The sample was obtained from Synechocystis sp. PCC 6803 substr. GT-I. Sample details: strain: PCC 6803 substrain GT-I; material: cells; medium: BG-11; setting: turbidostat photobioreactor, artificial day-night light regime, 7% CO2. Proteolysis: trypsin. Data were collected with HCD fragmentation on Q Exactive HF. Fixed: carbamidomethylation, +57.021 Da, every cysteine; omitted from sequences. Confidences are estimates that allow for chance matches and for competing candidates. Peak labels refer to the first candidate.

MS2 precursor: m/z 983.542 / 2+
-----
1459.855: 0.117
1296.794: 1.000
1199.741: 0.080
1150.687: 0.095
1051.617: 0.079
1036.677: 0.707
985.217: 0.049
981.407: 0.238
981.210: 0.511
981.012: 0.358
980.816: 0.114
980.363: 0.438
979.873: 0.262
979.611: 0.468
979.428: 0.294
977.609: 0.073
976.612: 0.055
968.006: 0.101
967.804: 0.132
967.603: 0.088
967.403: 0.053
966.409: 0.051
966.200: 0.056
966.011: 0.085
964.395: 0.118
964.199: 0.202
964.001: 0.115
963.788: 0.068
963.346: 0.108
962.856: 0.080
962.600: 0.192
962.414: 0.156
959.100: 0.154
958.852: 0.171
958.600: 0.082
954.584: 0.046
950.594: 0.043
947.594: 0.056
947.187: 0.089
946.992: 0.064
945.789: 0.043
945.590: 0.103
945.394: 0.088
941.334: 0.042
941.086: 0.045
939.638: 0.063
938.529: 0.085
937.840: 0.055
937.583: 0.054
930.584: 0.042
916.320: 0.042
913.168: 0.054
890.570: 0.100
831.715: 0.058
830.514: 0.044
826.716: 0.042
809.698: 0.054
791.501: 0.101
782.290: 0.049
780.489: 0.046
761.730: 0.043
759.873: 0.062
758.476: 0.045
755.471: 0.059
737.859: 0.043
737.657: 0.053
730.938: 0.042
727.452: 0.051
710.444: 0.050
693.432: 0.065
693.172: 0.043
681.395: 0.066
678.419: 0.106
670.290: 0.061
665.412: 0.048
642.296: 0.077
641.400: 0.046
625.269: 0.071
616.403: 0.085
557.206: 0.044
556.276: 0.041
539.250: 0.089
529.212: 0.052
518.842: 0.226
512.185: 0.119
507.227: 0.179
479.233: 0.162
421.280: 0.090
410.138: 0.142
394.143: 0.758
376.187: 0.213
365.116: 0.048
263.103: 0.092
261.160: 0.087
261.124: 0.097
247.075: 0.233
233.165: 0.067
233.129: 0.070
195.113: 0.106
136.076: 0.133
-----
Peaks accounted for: 616.403: y6+; 1036.677: y10+; 518.842: y10++; 1199.741: y11+; 1296.794: y12+; 1459.855: y13+; 247.075: b2+; 394.143: b3+; 507.227: b4+; 670.290: b5+; 479.233: a4+; 642.296: a5+; 376.187: internal-DFL; 421.280: internal-PPLI; 539.250: internal-DFLY; 681.395: internal-PYPPLI; 136.076: Y immonium
Assignment: MDFLYPYPPLISGILVK
Estimated confidence: confident, 99%
Monoisotopic mass: 1965.0685 Da
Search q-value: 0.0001
Organism: Synechocystis sp.
Stretches of unproven order: M1-D2, P8-I11, S12-K17